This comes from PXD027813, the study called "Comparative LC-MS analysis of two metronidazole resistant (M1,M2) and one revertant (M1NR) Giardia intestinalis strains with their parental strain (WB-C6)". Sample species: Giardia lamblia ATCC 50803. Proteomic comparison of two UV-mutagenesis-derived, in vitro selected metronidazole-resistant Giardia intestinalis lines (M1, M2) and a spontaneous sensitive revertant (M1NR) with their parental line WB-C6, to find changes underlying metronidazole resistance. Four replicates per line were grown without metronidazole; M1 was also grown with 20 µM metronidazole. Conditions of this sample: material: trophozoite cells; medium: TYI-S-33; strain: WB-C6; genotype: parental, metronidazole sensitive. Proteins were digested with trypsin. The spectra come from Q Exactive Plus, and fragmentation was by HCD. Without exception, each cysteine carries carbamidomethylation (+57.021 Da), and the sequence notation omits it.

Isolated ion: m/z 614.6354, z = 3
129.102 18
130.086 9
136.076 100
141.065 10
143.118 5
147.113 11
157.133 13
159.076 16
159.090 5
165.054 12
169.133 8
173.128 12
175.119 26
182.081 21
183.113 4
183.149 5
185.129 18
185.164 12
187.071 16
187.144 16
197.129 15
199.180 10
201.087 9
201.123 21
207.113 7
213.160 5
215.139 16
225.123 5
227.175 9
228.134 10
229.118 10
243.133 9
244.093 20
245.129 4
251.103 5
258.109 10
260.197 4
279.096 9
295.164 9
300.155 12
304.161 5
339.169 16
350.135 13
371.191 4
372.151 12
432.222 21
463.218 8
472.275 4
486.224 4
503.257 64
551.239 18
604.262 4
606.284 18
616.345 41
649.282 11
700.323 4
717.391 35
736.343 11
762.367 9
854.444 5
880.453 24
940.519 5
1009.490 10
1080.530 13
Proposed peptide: ADYDALLAEYTLAQER
Assignment confidence: confident, 99%
Lower-ranked matches: none
PTMs: none; Formula: C81H124N20O29; Theoretical neutral mass: 1840.8843 Da; Mass error: +0.0 ppm; Protein: Ankyrin repeat protein 1 (GL50803_0010219, A8BKY2); Position in protein: 646-661
Marked peaks: 136.076 Y immonium, 157.133 int(AL-CO), 159.076 a2, 175.119 y1, 185.129 int(AL), 187.071 b2, 187.144 int(TL-CO), 197.129 int(TL-H2O), 199.180 int(LL-CO), 201.087 int(AE), 215.139 int(TL), 227.175 int(LL), 251.103 int(DY-CO), 258.109 int(QE), 279.096 int(DY), 300.155 int(DAL), 304.161 y2, 350.135 b3, 432.222 y3, 463.218 int(YDAL), 503.257 y4, 616.345 y5, 649.282 b6, 717.391 y6, 762.367 b7, 880.453 y7, 1009.490 y8, 1080.530 y9